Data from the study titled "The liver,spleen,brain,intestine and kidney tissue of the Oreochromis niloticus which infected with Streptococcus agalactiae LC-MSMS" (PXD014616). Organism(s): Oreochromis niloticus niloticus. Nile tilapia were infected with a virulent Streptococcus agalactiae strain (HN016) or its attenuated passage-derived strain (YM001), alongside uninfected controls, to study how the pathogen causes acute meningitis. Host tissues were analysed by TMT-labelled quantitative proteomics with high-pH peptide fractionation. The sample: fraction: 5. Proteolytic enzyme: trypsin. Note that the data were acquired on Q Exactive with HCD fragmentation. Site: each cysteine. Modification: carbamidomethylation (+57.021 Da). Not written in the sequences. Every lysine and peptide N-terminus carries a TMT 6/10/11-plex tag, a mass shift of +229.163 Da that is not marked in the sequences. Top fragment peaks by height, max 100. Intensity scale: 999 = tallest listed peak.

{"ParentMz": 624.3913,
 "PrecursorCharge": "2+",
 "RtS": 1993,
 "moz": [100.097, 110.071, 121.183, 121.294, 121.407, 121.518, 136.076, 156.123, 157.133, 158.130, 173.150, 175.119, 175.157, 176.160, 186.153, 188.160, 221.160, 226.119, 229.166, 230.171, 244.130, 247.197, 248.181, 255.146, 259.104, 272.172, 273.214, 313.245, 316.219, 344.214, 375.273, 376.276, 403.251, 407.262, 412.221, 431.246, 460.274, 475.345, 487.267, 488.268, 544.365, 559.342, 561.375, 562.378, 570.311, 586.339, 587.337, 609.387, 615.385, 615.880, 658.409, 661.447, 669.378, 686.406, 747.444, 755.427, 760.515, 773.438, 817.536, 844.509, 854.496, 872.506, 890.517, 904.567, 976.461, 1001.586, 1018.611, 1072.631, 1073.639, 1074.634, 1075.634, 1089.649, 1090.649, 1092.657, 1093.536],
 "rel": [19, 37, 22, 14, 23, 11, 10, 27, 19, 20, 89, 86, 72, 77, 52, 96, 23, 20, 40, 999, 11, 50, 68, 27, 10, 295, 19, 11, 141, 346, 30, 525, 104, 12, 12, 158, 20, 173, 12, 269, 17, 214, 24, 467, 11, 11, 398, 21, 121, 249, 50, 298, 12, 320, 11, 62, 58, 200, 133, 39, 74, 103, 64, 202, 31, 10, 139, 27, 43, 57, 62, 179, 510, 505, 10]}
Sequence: NSGVVSVK - 99%
Mods: only the fixed ones
Elemental formula: C49[13C]8H100N12[15N]2O16
Mass error: +2.4 ppm
Explained intensity: 66%
Backbone bonds with an ion: 7 of 7
Fragment matches: 226.12 [internal-SGV-H2O]; 230.17 [tag ion]; 244.13 [internal-SGV]; 316.22 [a1]; 344.21 [b1]; 376.28 [y1]; 403.25 [a2]; 431.25 [b2]; 460.27 [a3]; 475.35 [y2]; 488.27 [b3]; 544.37 [y3-H2O]; 559.34 [a4]; 562.38 [y3]; 570.31 [b4-NH3]; 587.34 [b4]; 615.39 [p-H2O++]; 615.88 [p-NH3++]; 658.41 [a5]; 661.45 [y4]; 669.38 [b5-NH3]; 686.41 [b5]; 755.43 [b6-H2O]; 760.52 [y5]; 773.44 [b6]; 817.54 [y6]; 844.51 [a7]; 854.50 [b7-H2O]; 872.51 [b7]; 904.57 [y7]